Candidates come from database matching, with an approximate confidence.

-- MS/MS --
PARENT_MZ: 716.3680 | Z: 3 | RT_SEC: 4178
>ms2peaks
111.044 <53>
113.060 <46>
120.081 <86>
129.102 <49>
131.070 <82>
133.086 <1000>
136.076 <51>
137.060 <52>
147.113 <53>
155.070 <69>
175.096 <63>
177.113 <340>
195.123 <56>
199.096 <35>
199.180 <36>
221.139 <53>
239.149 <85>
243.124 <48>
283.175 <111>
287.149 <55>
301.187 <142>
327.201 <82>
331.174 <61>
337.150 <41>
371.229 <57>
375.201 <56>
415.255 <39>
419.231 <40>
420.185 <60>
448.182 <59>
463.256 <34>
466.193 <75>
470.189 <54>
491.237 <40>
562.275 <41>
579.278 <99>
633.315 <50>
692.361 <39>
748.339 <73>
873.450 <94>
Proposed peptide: SGLGELILPENEPGSSIMPGK and a sodium ion in place of a proton (+21.982 Da), position not fixed by the fragments
Certainty: 40%
Other contenders: something unlisted (prob. 60%)
Annotated peaks: y1-18 (129.102); y1 (147.113); y3-18 (283.175); y3 (301.187); b5-18 (448.182); b5 (466.193); b6 (579.278); b7 (692.361); y9 (873.450)

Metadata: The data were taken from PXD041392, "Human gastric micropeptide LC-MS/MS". The sample material stems from Homo sapiens. Sample details: extract: 3-10 kDa ultrafiltration fraction. The protease used was trypsin. Recorded with HCD fragmentation (instrument: Orbitrap Fusion Lumos).